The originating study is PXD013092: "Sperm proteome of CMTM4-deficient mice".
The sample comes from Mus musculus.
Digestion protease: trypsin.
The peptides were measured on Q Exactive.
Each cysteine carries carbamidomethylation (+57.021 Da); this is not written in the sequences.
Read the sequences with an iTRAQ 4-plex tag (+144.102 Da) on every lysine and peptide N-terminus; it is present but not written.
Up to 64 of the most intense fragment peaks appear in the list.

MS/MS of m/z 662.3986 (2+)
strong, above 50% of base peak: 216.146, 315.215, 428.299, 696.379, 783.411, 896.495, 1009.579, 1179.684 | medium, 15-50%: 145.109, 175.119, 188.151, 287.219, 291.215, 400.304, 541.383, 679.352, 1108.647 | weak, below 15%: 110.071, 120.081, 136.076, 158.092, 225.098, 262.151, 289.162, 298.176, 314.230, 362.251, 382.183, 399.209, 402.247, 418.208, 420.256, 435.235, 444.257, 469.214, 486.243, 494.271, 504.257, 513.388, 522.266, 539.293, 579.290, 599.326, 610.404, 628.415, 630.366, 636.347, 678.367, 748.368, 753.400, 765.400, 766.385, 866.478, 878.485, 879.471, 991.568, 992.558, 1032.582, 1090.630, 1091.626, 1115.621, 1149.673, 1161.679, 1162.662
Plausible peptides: {"AVLLSPLSHSR": 0.99}
Calculated monoisotopic mass: 1322.7792 Da | Precursor error: +2.6 ppm | Matched intensity: 83% | Bond coverage: 10 of 10 | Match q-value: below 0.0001 | Order not shown by the fragments: none
Assignments: imm(H) = 110.07, intact tag = 145.11, y1-17 = 158.09, y1 = 175.12, a1 = 188.15, b1 = 216.15, internal-SH = 225.10, y2 = 262.15, a2 = 287.22, internal-LSP = 298.18, b2 = 315.22, y3-17 = 382.18, y3 = 399.21, a3 = 400.30, b3 = 428.30, internal-PLSH = 435.24, y4-17 = 469.21, y4 = 486.24, a4 = 513.39, internal-PLSHS = 522.27, b4 = 541.38, y5 = 599.33, b5-18 = 610.40, b5 = 628.42, y6-18 = 678.37, y6-17 = 679.35, y6 = 696.38, y7-18 = 765.40, y7-17 = 766.39, y7 = 783.41, y8-18 = 878.49, y8-17 = 879.47, y8 = 896.50, y9-18 = 991.57, y9-17 = 992.56, y9 = 1009.58, y10-18 = 1090.63, y10-17 = 1091.63, y10 = 1108.65, b10 = 1149.67